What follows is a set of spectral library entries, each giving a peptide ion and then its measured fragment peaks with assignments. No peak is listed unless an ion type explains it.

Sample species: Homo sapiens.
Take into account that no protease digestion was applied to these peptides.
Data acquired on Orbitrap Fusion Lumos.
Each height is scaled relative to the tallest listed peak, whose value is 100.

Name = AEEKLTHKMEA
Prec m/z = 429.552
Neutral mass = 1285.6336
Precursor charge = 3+
#Ion m/z,relative abundance (%),Annotation
102.055,14,immonium E
110.072,9,immonium H
173.093,60,a2
201.088,59,b2
239.115,6,internal-TH
240.135,19,internal-EK-H2O
258.146,4,internal-EK
261.091,7,internal-ME
266.162,8,internal-HK
350.139,5,y3
353.219,5,internal-EKL-H2O
367.210,5,internal-THK
371.230,5,internal-EKL
469.260,7,b8^2
478.234,24,y4
480.294,13,internal-KLTH
498.251,8,internal-THKM
615.294,38,y5
716.342,31,y6
809.417,8,b7
829.427,22,y7
957.520,37,y8
1050.543,12,b9-H2O
1068.554,71,b9
1086.564,62,y9
1179.585,20,b10-H2O
1197.597,100,b10
1215.607,60,y10
1286.644,40,parent
Confidence in the match: high, 99%

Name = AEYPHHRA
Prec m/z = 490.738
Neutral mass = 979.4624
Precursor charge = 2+
#Ion m/z,relative abundance (%),Annotation
102.055,1,immonium E
110.072,4,immonium H
136.076,17,immonium Y
173.093,6,a2
201.088,15,b2
246.157,3,y2
261.124,1,internal-YP
275.126,1,internal-HH
364.151,2,b3
366.191,1,y3-NH3
383.216,13,y3
398.184,1,internal-YPH
520.276,31,y4
570.270,1,a5
598.266,1,b5
600.301,2,y5-NH3
617.329,100,y5
763.365,1,y6-NH3
780.393,38,y6
891.424,6,b7
909.436,11,y7
980.472,47,parent
Confidence in the match: high, 99%

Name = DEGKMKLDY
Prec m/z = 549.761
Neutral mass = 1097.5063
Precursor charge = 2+
#Ion m/z,relative abundance (%),Annotation
102.055,1,immonium E
104.053,1,immonium M
136.076,4,immonium Y
182.082,7,y1
186.124,4,internal-GK
217.083,12,a2
229.119,1,internal-LD
245.078,7,b2
260.143,1,internal-KM
297.109,7,y2
430.195,1,b4
445.261,1,internal-GKMK
450.221,1,b8-H2O^2
488.255,1,internal-MKLD
538.289,3,y4
540.757,2,parent-H2O^2
543.225,1,b5-H2O
561.236,2,b5
669.330,10,y5
689.332,3,b6
774.421,2,a7
784.405,6,b7-H2O
797.425,4,y6
802.415,11,b7
836.437,2,y7-H2O
854.447,33,y7
900.422,1,b8-NH3
917.443,22,b8
965.479,8,y8-H2O
983.490,12,y8
1098.517,100,parent
Confidence in the match: high, 99%

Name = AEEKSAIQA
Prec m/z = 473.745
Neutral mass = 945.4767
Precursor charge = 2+
#Ion m/z,relative abundance (%),Annotation
101.071,20,immonium Q
102.055,5,immonium E
173.093,34,a2
200.104,26,y2-H2O
201.088,70,b2
218.115,13,y2
240.135,6,internal-EK-H2O
242.151,3,internal-IQ
258.146,5,internal-EK
272.162,2,internal-SAI
308.652,2,b6^2
330.131,5,b3
331.199,3,y3
400.257,11,internal-KSAI
416.216,5,internal-EKSA
458.226,6,b4
527.248,5,b5-H2O
545.259,7,b5
588.301,5,a6
598.285,25,b6-H2O
600.338,2,y6-NH3
616.296,75,b6
617.364,5,y6
701.386,35,a7
711.371,14,b7-H2O
728.397,4,y7-H2O
729.381,100,b7
746.407,48,y7
857.439,5,b8
875.452,4,y8
Confidence in the match: high, 99%